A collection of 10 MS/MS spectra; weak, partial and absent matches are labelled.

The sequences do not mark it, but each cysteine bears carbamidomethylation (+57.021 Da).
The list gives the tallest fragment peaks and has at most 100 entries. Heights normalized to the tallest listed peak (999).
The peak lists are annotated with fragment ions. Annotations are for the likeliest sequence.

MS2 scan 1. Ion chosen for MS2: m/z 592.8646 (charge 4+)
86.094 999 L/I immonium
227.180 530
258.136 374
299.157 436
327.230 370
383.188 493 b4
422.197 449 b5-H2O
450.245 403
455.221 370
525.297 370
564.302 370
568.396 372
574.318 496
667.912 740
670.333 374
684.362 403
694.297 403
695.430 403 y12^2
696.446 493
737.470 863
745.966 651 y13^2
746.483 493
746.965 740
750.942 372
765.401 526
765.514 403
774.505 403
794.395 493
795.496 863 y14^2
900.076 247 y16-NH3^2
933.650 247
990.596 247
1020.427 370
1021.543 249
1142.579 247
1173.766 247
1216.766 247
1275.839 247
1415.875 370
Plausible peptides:
* [-17.0265]-QLASGLLLVTGPLVLNRVPLRR [0.60]
* another sequence or form [0.40]

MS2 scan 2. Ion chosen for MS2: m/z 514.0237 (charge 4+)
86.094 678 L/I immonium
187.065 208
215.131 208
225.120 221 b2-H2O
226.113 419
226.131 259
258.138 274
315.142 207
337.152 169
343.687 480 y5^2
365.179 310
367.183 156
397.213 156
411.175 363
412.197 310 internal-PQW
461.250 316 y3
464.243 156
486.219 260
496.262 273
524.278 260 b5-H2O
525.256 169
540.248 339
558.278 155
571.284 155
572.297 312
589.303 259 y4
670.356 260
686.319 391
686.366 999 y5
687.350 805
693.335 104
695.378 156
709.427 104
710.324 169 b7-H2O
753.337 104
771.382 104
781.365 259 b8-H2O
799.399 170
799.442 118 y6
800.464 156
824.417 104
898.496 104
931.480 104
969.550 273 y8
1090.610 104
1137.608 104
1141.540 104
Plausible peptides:
* EIADLGEALATAVIPQWQK [0.90]
PTMs: none
Molecular formula: C93H149N23O29

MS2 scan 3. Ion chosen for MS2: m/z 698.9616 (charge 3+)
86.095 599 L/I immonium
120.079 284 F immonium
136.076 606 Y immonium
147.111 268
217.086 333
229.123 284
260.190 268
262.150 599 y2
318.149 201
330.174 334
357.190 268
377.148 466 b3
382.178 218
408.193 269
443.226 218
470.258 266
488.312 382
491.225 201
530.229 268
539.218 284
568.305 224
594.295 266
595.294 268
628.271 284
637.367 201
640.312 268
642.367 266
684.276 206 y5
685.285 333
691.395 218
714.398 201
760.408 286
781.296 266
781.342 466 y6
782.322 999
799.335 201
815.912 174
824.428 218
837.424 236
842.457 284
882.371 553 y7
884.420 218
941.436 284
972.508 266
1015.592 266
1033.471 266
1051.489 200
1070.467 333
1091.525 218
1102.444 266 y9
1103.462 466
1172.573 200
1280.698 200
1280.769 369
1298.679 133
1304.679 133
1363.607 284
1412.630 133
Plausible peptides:
* DFNLDGAPYGYTPFCDSR [0.90]
PTMs: only the fixed ones
Molecular formula: C93H127N23O31S

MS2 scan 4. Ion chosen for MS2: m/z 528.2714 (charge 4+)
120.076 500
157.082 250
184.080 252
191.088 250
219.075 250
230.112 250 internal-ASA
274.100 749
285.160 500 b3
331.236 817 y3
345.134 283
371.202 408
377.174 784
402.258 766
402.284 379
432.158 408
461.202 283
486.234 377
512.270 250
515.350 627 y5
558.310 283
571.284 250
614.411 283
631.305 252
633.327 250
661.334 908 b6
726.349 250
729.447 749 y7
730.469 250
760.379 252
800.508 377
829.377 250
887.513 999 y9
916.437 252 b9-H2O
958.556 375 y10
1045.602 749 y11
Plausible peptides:
* NAVTQFVSSMSASADVLALAK [0.90]
PTMs: none
Molecular formula: C91H152N24O31S

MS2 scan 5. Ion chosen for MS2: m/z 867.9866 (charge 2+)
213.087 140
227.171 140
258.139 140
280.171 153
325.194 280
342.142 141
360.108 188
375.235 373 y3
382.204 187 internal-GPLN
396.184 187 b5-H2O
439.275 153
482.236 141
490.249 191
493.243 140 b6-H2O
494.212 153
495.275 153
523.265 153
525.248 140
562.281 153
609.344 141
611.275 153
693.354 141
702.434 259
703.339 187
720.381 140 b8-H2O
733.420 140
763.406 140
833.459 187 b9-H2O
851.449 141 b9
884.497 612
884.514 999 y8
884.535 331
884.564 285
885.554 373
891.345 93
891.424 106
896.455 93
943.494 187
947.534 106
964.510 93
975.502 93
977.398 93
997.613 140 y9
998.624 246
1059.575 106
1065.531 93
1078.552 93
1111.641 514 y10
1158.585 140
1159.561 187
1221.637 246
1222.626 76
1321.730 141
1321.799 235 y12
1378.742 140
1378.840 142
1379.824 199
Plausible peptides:
* EGGLGPLNIPLLADVTR [0.90]
PTMs: none
Molecular formula: C77H131N21O24

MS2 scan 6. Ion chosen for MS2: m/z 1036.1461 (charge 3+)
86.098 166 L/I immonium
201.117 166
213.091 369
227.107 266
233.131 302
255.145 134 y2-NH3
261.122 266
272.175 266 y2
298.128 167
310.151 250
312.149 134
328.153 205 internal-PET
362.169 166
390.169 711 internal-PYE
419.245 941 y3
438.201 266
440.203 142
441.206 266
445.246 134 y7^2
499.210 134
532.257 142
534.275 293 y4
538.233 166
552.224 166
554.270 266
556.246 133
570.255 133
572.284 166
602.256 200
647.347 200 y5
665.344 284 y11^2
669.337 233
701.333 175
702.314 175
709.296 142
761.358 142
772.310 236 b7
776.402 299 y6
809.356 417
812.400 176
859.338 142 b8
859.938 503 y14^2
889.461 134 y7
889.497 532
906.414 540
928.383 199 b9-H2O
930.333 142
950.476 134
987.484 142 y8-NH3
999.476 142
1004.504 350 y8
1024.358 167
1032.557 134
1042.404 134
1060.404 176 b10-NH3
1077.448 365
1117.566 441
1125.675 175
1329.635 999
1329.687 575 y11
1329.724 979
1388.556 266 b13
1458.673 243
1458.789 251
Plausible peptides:
* NSDPETQSSMPDVPYEPDLDIEIDFPR [0.90]
PTMs: none
Molecular formula: C134H200N32O51S

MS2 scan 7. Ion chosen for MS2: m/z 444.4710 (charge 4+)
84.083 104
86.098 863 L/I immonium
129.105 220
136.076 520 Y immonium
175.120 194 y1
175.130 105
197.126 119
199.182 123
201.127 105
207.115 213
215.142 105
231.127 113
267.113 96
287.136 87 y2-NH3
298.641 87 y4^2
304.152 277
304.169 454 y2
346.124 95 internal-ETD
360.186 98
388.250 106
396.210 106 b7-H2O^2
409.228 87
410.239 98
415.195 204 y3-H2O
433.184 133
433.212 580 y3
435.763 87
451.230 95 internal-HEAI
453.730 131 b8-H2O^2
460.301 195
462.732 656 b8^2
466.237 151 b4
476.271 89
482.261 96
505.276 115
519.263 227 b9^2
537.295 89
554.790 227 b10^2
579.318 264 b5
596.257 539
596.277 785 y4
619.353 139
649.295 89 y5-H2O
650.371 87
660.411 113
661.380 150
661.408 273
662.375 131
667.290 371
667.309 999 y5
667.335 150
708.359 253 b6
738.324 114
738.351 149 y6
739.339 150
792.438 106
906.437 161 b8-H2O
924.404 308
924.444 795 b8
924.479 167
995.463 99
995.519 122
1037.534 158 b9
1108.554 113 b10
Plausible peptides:
* KHEAIETDIAAYEER [0.99]
PTMs: none
Molecular formula: C76H119N21O28

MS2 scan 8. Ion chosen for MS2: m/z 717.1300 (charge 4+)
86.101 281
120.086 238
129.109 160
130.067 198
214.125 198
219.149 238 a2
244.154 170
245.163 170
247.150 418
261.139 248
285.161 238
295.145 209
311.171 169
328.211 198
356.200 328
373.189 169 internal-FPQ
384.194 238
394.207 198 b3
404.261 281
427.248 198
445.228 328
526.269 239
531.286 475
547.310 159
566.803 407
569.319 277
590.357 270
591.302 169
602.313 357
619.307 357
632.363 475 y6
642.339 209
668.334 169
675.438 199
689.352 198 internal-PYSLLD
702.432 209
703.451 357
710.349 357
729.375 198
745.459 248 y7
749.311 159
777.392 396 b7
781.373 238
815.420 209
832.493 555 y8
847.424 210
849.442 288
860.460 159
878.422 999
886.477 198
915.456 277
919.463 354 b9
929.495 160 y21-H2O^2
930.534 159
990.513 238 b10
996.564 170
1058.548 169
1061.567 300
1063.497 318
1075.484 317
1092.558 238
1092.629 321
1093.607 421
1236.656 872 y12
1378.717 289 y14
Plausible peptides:
* VFFPQSAAAAAAAAAAAAAGSPYSLLDLGSK [0.90]
PTMs: none
Molecular formula: C130H201N33O40

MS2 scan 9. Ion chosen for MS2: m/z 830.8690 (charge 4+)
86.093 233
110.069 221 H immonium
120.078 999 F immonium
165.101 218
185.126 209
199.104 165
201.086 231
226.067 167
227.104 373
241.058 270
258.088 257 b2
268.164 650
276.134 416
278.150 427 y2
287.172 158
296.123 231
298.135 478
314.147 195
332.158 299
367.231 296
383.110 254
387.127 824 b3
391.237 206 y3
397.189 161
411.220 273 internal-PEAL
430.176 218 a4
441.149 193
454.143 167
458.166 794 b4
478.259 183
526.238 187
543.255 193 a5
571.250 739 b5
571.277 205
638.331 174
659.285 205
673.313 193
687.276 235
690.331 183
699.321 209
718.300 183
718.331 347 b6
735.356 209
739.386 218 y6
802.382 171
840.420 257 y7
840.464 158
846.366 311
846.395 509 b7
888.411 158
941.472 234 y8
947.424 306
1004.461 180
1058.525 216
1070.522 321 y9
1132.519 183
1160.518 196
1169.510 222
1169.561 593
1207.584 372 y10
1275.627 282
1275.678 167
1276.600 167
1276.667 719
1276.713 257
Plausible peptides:
* CPEALFQPCFLGM[+15.9949]ESCGIHETTFNSIMK [0.90]
PTMs: oxidation on M13
Molecular formula: C143H218N36O45S5

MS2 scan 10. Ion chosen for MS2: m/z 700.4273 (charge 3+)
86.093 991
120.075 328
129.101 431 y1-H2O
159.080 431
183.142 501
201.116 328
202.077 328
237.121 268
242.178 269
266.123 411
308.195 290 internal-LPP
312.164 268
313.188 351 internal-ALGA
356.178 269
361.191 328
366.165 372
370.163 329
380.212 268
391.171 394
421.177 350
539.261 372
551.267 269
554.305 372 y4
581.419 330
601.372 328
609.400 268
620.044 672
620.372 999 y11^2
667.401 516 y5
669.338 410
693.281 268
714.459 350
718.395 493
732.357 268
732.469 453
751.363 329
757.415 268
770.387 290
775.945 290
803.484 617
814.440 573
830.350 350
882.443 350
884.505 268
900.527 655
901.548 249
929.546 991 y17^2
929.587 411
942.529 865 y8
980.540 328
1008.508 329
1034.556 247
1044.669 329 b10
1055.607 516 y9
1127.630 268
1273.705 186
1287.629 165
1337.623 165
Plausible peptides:
* KLPPLPLTLALGAFLNHRK [0.90]
PTMs: none
Molecular formula: C100H167N27O22

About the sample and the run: Sampled organism(s): Homo sapiens. Deep single-shot proteome profiling of a human induced pluripotent stem cell line using a two-meter monolithic silica C18 capillary column without prefractionation. There are no experimental groups; runs appear to be repeated analyses of three samples. Cleaved with trypsin. Run on TripleTOF 5600.